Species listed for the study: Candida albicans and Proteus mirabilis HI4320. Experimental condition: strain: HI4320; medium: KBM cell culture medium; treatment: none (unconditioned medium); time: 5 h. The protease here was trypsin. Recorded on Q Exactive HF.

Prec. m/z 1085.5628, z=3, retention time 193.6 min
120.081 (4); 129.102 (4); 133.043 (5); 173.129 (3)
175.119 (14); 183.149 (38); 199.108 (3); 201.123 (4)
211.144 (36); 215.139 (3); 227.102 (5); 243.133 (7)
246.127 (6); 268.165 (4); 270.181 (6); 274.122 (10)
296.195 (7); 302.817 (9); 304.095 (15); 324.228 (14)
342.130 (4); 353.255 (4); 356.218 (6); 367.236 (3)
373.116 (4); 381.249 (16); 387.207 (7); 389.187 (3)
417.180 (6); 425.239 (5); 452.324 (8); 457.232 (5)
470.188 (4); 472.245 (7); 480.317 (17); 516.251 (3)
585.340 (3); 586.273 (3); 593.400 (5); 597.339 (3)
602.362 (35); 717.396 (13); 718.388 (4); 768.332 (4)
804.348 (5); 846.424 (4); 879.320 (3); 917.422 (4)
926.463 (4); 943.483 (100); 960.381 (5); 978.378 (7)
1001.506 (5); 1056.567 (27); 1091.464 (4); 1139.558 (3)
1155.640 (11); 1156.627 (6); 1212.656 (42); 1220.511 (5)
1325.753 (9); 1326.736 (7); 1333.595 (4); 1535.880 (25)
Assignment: GDMLSMEDVLEILC[+57.0215]IPLLGVIPEDQSVLR
P(correct): 99%
PTMs: carbamidomethylation on C14 | Molecular formula: C142H240N34O46S3 | Calculated monoisotopic mass: 3253.6648 Da | Precursor mass error: +0.5 ppm | Intensity explained: 86% | Bonds covered: 17 of 28 | From protein: Septum site-determining protein MinD (minD, B4EVV6) | Order not shown by the fragments: G1-M3, S5-D8, L13-I15, P16-L17, Q25-L28
Matched peaks: immonium C(cam) at 133.043, internal-LS-CO at 173.129, y1 at 175.119, internal-IP-CO at 183.149, internal-PE-CO at 199.108, internal-LS at 201.123, internal-IP at 211.144, internal-LE-CO at 215.139, internal-PE at 227.102, internal-LE at 243.133, internal-LC[+57.0215]-CO at 246.127, internal-LGV at 270.181, internal-LC[+57.0215] at 274.122, b3 at 304.095, internal-IPL at 324.228, internal-PED at 342.130, internal-LEI at 356.218, internal-GVIP at 367.236, internal-PLLG at 381.249, internal-ILC[+57.0215] at 387.207, a4 at 389.187, b4 at 417.180, internal-EDVL at 457.232, internal-PEDQ at 470.188, y8(2+) at 472.245, internal-PLLGV at 480.317, internal-EILC[+57.0215] at 516.251, y5-NH3 at 585.340, internal-PLLGVI at 593.400, y5 at 602.362, y6 at 717.396, y7 at 846.424, b8 at 879.320, y8-NH3 at 926.463, y8 at 943.483, b9-H2O at 960.381, b9 at 978.378, y9 at 1056.567, b10 at 1091.464, y10 at 1155.640, y11 at 1212.656, b11 at 1220.511, y12 at 1325.753, b12 at 1333.595, y14 at 1535.880